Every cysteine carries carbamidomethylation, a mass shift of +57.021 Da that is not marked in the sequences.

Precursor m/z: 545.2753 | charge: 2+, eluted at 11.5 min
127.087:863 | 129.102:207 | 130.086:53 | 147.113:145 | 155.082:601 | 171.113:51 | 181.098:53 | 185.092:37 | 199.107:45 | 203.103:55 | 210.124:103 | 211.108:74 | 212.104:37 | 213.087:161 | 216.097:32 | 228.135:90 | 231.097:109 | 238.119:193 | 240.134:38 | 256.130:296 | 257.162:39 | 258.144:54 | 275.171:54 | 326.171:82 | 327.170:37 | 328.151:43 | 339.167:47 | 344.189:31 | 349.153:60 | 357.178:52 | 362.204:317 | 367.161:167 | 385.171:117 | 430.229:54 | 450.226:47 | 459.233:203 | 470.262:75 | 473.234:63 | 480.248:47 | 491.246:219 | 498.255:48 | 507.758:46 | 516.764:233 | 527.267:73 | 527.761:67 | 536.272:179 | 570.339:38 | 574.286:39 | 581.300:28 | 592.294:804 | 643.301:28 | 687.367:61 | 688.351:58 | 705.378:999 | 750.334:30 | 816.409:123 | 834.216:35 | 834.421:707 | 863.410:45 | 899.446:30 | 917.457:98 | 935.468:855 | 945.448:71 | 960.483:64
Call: GPTELTESQK, 99%
Calculated monoisotopic mass: 1088.5350 Da | Intensity explained: 88% | Protein: Titin (Ttn, A2ASS6) | Location: 9757-9766 | Residues whose order the peaks leave open: none
Marked peaks:
  705.378 y6
  127.087 a2
  935.468 y8
  592.294 y5
  834.421 y7
  155.082 b2
  362.204 y3
  256.130 b3
  516.764 y9++
  491.246 y4
  129.102 y1-H2O
  459.233 y8-H2O++
  238.119 b3-H2O
  536.272 p-H2O++
  367.161 b4-H2O
  213.087 internal TE-H2O
  147.113 y1
  816.409 y7-H2O
  385.171 b4
  231.097 internal TE
  917.457 y8-H2O
  228.135 a3
  470.262 a5
  473.234 y4-H2O
  687.367 y6-H2O
  688.351 y6-NH3
  203.103 internal TE-CO
  258.144 y2-NH3
  275.171 y2
  130.086 y1-NH3
  181.098 internal PT-H2O
  357.178 a4
  171.113 internal PT-CO
  498.255 b5
  480.248 b5-H2O
  507.758 y9-H2O++
  199.107 internal PT
  328.151 internal PTE
  574.286 y5-H2O
  257.162 y2-H2O
  216.097 internal SQ

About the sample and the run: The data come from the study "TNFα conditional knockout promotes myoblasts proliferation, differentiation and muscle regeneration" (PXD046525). In terms of species, the sample is from Mus musculus. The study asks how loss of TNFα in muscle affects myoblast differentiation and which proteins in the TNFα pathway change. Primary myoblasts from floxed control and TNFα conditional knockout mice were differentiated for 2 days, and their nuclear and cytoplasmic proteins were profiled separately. Proteolytic enzyme: trypsin. Run on Orbitrap Exploris 480, fragmented with HCD.